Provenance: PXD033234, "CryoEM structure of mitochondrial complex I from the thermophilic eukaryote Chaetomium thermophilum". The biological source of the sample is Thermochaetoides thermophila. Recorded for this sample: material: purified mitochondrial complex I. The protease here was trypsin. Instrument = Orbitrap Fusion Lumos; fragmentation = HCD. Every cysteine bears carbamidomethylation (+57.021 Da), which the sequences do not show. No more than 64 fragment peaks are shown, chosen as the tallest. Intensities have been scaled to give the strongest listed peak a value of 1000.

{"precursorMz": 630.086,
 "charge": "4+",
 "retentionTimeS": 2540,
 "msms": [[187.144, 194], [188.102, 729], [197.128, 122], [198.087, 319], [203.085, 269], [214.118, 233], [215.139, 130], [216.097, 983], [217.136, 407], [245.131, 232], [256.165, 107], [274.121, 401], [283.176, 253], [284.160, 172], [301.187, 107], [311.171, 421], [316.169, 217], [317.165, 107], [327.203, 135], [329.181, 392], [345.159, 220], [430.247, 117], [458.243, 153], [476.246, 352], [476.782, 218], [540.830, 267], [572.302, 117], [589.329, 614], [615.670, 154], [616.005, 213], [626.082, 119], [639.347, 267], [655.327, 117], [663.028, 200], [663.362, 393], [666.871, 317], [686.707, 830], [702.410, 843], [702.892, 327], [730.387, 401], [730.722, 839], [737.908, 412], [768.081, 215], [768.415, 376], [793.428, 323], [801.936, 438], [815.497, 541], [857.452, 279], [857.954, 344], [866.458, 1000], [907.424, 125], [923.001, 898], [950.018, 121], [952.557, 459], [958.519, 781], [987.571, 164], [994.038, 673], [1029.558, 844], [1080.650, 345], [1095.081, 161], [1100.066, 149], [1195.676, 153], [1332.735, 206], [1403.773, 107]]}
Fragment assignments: 188.102: y3 2+ +AER; 476.246: y4 +T; 589.329: y5 +L; 702.410: y6 +L; 815.497: y7 +L; 952.557: y8 +H; 476.782: y8 2+; 1080.650: y9 +K; 540.830: y9 2+; 1195.676: y10 +D; 1332.735: y11 +H; 666.871: y11 2+; 1403.773: y12 +A; 737.908: y13 2+ +A; 801.936: y14 2+ +Q; 866.458: y15 2+ +E; 923.001: y16 2+ +L; 615.670: y16 3+; 958.519: y17 2+ +A; 639.347: y17 3+; 994.038: y18 2+ +A; 663.028: y18 3+; 1029.558: y19 2+ +A; 686.707: y19 3+; 1095.081: y20 2+ +M; 730.387: y20 3+; 768.081: y21 3+ +L; 216.097: b2 +NT; 329.181: b3 +L; 572.302: y5-NH3; 793.428: y14-NH3 2+; 857.452: y15-H2O 2+; 198.087: b2-H2O; 311.171: b3-H2O; 655.327: b7-H2O; 301.187: a3; 187.144: TL-CO internal; 197.128: TL-H2O internal; 203.085: MA internal; 214.118: AAA internal; 215.139: TL internal; 217.136: LM-CO internal; 245.131: LM internal; 256.165: AAL internal; 274.121: MAA internal; 316.169: LMA internal; 327.203: AAAL internal; 345.159: MAAA internal; 616.005: y16 3+ M+1; 663.362: y18 3+ M+1; 730.722: y20 3+ M+1; 768.415: y21 3+ M+1; 857.954: y15-H2O 2+ M+1
Rank 1: NTLMAAALEQAAHDKHLLLTAER
Confidence: very high, 99%
Mods: none
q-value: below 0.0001
Observed mass: 2516.315 Da